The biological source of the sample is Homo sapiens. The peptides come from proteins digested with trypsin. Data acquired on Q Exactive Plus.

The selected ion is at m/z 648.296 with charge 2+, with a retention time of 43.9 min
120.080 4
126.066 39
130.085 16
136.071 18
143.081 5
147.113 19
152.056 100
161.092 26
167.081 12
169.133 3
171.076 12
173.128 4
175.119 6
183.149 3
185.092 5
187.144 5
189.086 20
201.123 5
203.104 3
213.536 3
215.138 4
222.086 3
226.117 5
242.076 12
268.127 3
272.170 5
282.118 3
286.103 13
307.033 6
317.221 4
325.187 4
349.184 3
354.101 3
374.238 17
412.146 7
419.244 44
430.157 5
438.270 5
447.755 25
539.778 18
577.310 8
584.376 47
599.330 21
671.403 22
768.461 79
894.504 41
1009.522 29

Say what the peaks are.
147.113 -> y1 +K | 317.221 -> y3 +GI | 374.238 -> y4 +G | 584.376 -> y6 +PL | 671.403 -> y7 +S | 768.461 -> y8 +P | 189.086 -> b2 +TS | 130.085 -> y1-NH3 | 419.244 -> y9-H3PO4 2+ | 894.504 -> y10-H3PO4 | 447.755 -> y10-H3PO4 2+ | 1009.522 -> y11-H3PO4 | 171.076 -> b2-H2O | 286.103 -> b3-H2O | 430.157 -> b5-H3PO4 | 161.092 -> a2 | 167.081 -> int(PS-H2O) | 185.092 -> int(PS) | 325.187 -> int(PLGG) | 438.270 -> int(PLGGI)

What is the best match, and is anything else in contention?
  TSDGS(ph)PSPLGGIK, probability 0.99

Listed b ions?
b2.

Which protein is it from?
5'-3' exoribonuclease 2 (XRN2, Q9H0D6), residues 481 to 493.

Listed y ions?
y1, y3, y4, y6, y7 and y8.